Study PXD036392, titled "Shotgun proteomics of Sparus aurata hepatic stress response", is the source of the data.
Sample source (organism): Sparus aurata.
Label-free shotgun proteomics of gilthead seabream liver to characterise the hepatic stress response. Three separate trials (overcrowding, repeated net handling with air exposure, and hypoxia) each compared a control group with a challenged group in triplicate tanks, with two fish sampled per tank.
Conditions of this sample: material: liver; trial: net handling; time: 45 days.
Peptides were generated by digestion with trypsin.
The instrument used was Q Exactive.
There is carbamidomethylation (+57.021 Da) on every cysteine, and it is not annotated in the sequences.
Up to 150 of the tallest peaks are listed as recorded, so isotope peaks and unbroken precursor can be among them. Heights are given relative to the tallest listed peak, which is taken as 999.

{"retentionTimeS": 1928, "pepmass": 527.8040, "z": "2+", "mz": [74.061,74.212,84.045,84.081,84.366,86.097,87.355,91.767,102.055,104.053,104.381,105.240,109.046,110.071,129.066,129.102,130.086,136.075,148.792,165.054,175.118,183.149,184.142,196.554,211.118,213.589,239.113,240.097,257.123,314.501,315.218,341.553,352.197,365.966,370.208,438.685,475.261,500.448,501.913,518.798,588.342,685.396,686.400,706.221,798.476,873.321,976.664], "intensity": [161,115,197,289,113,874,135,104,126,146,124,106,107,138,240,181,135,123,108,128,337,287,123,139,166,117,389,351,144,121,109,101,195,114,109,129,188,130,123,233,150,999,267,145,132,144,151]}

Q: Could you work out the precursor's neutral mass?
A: 1053.593 Da, which is the difference m/z − 1.00728 multiplied by 2.

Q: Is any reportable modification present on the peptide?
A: Negative.

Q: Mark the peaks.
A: 175.118 [y1 +R]; 475.261 [y4 +TAQ]; 588.342 [y5 +I]; 685.396 [y6 +P]; 798.476 [y7 +I]; 257.123 [b2 +QQ]; 370.208 [b3 +I]; 239.113 [b2-H2O]; 240.097 [b2-NH3]; 352.197 [b3-H2O]; 518.798 [prec-H2O^2]; 74.061 [Imm-T]; 84.045 [Imm-Q-NH3]; 86.097 [Imm-L/I]; 686.400 [y6+i]

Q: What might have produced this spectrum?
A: QQIPITAQR
Est. probability: 99%

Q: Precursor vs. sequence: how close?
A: The mass error is +0.3 ppm, as the calculated m/z is 527.8038.

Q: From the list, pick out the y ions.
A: y1, y4, y5, y6 and y7.